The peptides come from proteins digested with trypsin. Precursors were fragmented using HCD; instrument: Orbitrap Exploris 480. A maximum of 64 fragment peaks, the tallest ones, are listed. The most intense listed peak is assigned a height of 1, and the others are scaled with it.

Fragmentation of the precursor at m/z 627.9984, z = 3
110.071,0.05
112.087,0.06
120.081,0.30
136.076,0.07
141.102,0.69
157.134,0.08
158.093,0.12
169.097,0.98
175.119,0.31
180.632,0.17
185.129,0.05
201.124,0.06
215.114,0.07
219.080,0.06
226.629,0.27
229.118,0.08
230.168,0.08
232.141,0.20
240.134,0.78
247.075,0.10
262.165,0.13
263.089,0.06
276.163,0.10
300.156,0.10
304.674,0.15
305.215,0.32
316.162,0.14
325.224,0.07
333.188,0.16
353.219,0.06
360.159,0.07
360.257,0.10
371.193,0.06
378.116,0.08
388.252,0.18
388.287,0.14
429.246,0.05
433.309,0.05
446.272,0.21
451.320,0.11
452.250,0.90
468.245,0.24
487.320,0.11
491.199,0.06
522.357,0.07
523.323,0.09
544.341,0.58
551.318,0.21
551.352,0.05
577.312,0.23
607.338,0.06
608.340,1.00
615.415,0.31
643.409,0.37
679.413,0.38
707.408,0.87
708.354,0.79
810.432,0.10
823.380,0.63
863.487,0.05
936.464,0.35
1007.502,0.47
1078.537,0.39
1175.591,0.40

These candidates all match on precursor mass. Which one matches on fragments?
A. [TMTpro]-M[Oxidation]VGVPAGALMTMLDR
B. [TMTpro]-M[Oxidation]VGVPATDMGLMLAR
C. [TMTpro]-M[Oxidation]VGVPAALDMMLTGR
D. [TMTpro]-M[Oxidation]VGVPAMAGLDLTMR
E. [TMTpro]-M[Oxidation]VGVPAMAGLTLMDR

Choice C ([TMTpro]-M[Oxidation]VGVPAALDMMLTGR).

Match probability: 99%
Peak labels:
immonium R-NH3: 112.087
PA-CO internal: 141.102
AL-CO internal: 157.134
y(1)-NH3: 158.093
PA internal: 169.097
y(1): 175.119
AL internal: 185.129
LD-CO internal: 201.124
y(2)-NH3: 215.114
DM-CO internal: 219.080
LD internal: 229.118
y(2): 232.141
PAA internal: 240.134
DM internal: 247.075
MM internal: 263.089
ALD internal: 300.156
cleaved tag: 305.215
y(3)-NH3: 316.162
y(3): 333.188
VGVP internal: 353.219
LDM internal: 360.159
AALD internal: 371.193
DMM internal: 378.116
y(4)-NH3: 429.246
y(4): 446.272
b(1): 452.250
PAALD internal: 468.245
b(2)-CH4SO: 487.320
LDMM internal: 491.199
a(2): 523.323
b(3)-CH4SO: 544.341
b(2): 551.318
y(5): 577.312
b(3): 608.340
b(4)-CH4SO: 643.409
a(4): 679.413
b(4): 707.408
y(6): 708.354
y(7): 823.380
y(8): 936.464
y(9): 1007.502
y(10): 1078.537
y(11): 1175.591